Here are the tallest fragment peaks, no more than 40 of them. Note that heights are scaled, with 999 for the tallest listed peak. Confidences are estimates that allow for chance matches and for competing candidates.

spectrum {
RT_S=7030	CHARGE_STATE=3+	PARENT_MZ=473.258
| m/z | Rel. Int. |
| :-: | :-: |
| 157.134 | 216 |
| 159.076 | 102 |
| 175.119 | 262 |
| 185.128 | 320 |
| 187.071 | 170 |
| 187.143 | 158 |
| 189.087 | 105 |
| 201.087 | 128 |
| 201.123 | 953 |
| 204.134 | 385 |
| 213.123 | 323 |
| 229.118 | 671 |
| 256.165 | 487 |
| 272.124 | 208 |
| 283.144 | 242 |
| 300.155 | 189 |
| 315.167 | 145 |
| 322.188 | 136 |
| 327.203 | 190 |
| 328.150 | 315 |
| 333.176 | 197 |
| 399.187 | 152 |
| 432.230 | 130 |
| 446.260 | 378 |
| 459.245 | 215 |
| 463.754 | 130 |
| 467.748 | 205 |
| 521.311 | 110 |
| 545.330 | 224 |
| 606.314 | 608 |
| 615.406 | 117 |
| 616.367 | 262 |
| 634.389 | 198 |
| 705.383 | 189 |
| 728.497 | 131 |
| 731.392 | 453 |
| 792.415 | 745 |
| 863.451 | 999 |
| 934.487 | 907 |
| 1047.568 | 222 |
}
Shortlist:
1. VEAALAASVFHFR (confidence 99%)
Modified residues: none
Elemental formula: C66H100N18O17
Theoretical neutral mass: 1416.7514 Da
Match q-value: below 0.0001
Observed mass: 1416.752 Da
Stretches of unproven order: V1-E2
Marked peaks: y_7 = 863.451 | a_2 = 201.123 | y_8 = 934.487 | y_6 = 792.415 | b_2 = 229.118 | y_4 = 606.314 | int. AAL = 256.165 | int. AL = 185.128 | y_1 = 175.119 | y_9 = 1047.568 | int. AL-CO = 157.134 | y_3 = 459.245 | int. EAA = 272.124 | y_8++ = 467.748 | int. AALA = 327.203 | b_3 = 300.155 | y_5 = 705.383 | y_2 = 322.188 | y_7++ = 432.230 | int. EA = 201.087 | int. AS = 159.076

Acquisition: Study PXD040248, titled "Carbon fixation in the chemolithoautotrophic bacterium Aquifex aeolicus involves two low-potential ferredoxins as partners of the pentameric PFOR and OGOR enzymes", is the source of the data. The sample was taken from Aquifex aeolicus. Experimental condition: strain: VF5; material: cells; medium: SME mineral medium with thiosulfate under H2/CO2; time: late exponential phase; extract: total protein extract (5% SDS), S-Trap digestion. Peptides were produced with trypsin as the protease. Fragmentation: HCD; instrument: Q Exactive.